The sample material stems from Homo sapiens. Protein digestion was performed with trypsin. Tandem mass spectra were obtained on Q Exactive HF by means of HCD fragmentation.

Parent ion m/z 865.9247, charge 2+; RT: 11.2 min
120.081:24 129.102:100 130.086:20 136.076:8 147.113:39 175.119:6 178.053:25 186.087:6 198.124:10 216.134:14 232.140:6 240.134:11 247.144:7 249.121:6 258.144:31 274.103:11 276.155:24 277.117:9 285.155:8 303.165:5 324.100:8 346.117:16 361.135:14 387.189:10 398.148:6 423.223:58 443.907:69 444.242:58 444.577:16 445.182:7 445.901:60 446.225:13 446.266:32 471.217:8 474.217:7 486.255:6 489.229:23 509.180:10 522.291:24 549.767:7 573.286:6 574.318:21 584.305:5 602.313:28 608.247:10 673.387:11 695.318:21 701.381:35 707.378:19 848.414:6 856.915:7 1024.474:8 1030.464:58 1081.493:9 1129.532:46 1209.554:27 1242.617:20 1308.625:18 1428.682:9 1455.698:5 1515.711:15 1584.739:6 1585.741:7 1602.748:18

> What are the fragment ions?
120.081 is Imm-F, 129.102 is y1-18, 130.086 is y1-17, 136.076 is Imm-Y, 147.113 is y1, 186.087 is internal GQ, 198.124 is b2-18, 216.134 is b2, 247.144 is internal VF, 249.121 is internal FE-28, 258.144 is y2-18, 274.103 is internal SGE, 276.155 is y2, 277.117 is internal FE, 285.155 is b3-18, 303.165 is b3, 324.100 is internal YC(+57.02), 346.117 is internal C(+57.02)GQ, 361.135 is internal SSGE, 387.189 is internal SGEI, 423.223 is y3, 471.217 is b5-18, 489.229 is b5, 509.180 is internal YC(+57.02)GQ, 522.291 is y4, 574.318 is a6, 584.305 is b6-18, 602.313 is b6, 673.387 is a7, 701.381 is b7, 707.378 is y6, 856.915 is precursor-18^2, 1024.474 is b9, 1030.464 is y8, 1081.493 is b10, 1129.532 is y9, 1209.554 is b11, 1242.617 is y10, 1308.625 is b12, 1428.682 is y12, 1455.698 is b13, 1515.711 is y13, 1584.739 is b14, 1585.741 is b14 isotope, 1602.748 is y14

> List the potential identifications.
KSSGEIVYC(+57.02)GQVFEK
Posterior probability: 99%

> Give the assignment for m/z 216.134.
The peak at m/z 216.134 is the ion b2, which here means the first 2 residues (KS), charge 1+.

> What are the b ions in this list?
b2, b3, b5, b6, b7, b9, b10, b11, b12, b13 and b14.

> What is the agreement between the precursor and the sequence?
Computed m/z 865.9245, giving +0.2 ppm error.

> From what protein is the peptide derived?
Large ribosomal subunit protein eL20 (RPL18A, Q02543), residues 56 to 70.